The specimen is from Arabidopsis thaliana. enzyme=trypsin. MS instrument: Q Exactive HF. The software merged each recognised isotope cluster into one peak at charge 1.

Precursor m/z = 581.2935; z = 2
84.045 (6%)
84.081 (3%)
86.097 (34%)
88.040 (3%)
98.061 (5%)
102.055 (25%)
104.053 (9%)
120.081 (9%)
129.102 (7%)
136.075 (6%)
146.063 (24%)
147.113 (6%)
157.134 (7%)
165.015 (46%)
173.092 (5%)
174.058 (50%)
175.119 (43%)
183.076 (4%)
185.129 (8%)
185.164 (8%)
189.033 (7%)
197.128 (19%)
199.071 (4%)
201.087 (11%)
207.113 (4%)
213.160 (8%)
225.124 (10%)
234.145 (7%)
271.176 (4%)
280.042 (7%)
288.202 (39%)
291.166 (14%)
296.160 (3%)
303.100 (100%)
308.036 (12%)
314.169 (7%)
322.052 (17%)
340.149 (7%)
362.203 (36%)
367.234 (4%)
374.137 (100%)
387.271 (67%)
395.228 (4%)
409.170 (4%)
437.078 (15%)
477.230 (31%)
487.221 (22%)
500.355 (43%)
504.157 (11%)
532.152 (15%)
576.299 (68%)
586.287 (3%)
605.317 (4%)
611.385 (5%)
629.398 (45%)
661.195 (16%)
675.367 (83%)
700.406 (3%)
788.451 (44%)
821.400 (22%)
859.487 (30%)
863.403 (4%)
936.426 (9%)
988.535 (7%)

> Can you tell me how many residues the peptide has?
Length: 11 residues.

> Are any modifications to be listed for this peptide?
Modified: yes (acetylation on the N-terminus).

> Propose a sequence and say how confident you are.
[+42.0106]-MEALVVDAGSK
Conf.: very strong
Runners-up: none found

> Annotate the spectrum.
b2 303.100, b3 374.137, y7 675.367, y6 576.299, b1 174.058, y8 788.451, y4 362.203, Imm-L/I 86.097, y5 477.230, y9 859.487, Imm-E 102.055, a1 146.063, b4 487.221, y3 291.166, int(EA) 201.087, Imm-M 104.053, int(LV-CO) 185.164, int(AL) 185.129, int(LV) 213.160, y1-H2O 129.102, int(EAL) 314.169, int(AL-CO) 157.134, y10 988.535, y2 234.145, Imm-E-H2O 84.045, y1 147.113, int(EA-CO) 173.092, int(EA-H2O) 183.076, int(EAL-H2O) 296.160, Imm-D 88.040, Imm-K-NH3 84.081, b5 586.287